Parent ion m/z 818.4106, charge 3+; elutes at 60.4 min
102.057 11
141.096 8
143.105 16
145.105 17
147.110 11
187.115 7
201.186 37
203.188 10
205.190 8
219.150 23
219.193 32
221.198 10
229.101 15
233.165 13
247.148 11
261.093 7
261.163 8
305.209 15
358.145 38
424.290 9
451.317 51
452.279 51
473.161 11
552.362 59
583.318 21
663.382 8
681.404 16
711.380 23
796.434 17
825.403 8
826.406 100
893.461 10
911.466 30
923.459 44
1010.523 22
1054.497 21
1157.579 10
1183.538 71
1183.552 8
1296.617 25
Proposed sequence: (itraq8)-FMQDPMEIFVDDETK(itraq8)
Probability correct: 99%
Elemental formula: C95[13C]14H169N23[15N]2O34S2
Monoisotopic mass: 2452.2116 Da
Explained intensity: 67%
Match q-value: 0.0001
Protein: Spliceosome RNA helicase DDX39B (DDX39B, Q13838)
Species: Homo sapiens
Precursor neutral mass: 2452.210 Da
Stretches of unproven order: none
Fragment matches: 229.101: int(PM); 305.209: whole tag; 424.290: a_1; 451.317: y_1; 452.279: b_1; 552.362: y_2; 583.318: b_2; 681.404: y_3; 711.380: b_3; 796.434: y_4; 826.406: b_4; 893.461: y_5-18; 911.466: y_5; 923.459: b_5; 1010.523: y_6; 1054.497: b_6; 1157.579: y_7; 1183.538: b_7; 1296.617: b_8

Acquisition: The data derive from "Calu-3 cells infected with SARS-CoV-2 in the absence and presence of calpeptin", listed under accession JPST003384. The sample was prepared from Homo sapiens. Experimental condition: strain: Calu-3; material: cells. The protease here was trypsin. For these measurements the instrument was TripleTOF 5600.